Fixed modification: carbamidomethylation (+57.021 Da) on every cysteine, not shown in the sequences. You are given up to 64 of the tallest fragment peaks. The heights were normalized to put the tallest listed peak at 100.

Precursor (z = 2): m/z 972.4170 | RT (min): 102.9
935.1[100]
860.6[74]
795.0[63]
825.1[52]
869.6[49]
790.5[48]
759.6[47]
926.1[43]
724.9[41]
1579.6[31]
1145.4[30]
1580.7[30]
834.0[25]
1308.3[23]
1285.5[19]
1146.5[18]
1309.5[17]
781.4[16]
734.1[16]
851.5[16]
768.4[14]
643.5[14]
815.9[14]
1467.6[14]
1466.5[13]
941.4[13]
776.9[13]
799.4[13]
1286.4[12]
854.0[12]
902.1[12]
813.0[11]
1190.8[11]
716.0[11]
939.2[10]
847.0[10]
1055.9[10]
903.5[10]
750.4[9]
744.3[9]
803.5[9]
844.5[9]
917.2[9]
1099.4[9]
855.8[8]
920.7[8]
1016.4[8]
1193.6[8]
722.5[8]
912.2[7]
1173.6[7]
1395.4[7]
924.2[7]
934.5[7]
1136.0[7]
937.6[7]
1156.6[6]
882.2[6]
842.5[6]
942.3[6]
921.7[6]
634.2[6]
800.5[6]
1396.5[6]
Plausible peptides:
- DCAFAGHSLGEYSALSAMG	0.99
Modified residues: only the fixed ones
Chemical formula: C82H122N22O29S2
Calculated mass: 1942.8189 Da
Cleavages seen: 8 of 18
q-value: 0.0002
Protein match: Fatty acid synthase subunit beta (fas1, Q9UUG0)
Observed mass: 1942.819 Da
Peaks accounted for:
- 790.5: b15²⁺ or y16-H2O²⁺
- 799.4: y8
- 800.5: y8+i
- 869.6: b17²⁺
- 935.1: b18²⁺
- 941.4: b9-H2O
- 1016.4: b10
- 1145.4: b11
- 1146.5: b11+i
- 1308.3: b12
- 1309.5: b12+i
- 1395.4: b13
- 1396.5: b13+i
- 1466.5: b14
- 1467.6: b14+i
- 1579.6: b15
- 1580.7: b15+i

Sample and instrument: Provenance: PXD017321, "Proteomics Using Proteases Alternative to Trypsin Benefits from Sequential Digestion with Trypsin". Organism: Schizosaccharomyces pombe OY26. Sample details: strain: oy26; material: whole cell lysate; extract: in-gel digest with AspN. Proteins were digested with Asp-N. Instrument and fragmentation method: LTQ Orbitrap Elite, CID. Expect fragment mass errors of up to 0.5 m/z.